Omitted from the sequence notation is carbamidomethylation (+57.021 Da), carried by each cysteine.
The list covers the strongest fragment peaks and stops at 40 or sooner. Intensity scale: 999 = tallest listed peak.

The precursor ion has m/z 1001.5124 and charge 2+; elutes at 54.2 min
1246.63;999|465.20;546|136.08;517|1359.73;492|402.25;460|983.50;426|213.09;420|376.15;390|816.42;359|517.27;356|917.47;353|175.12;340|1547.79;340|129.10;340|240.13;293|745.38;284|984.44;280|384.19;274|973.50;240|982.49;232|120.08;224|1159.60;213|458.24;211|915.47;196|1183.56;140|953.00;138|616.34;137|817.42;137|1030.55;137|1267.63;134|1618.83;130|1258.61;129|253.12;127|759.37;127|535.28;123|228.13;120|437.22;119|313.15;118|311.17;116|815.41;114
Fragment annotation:
175.12 → y1 +R
402.25 → y3 +NL
517.27 → y4 +N[Deamidated]
616.34 → y5 +V
745.38 → y6 +E
816.42 → y7 +A
917.47 → y8 +T
1030.55 → y9 +I
1159.60 → y10 +E
1246.63 → y11 +S
1359.73 → y12 +I
1547.79 → y14 +ST
1618.83 → y15 +A
313.15 → b4
384.19 → b5 +A
437.22 → b6-H2O
228.13 → internal NL
240.13 → internal PAA
311.17 → internal PAAA
Ranked matches:
#1 GSPAAASTISEITAEVN[Deamidated]NLR 98%
Molecular formula: C83H140N24O33; Monoisotopic mass: 2001.0015 Da; Error: +4.4 ppm; Matched intensity: 52%; Bonds covered: 14 of 19; Source protein: Villin-like protein (VILL, O15195); Organism: Homo sapiens; Precursor neutral mass: 2001.010 Da; Stretches of unproven order: G1-A4, S7-T8, N18-L19

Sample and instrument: Sample origin: Homo sapiens. Fragmentation was done with HCD.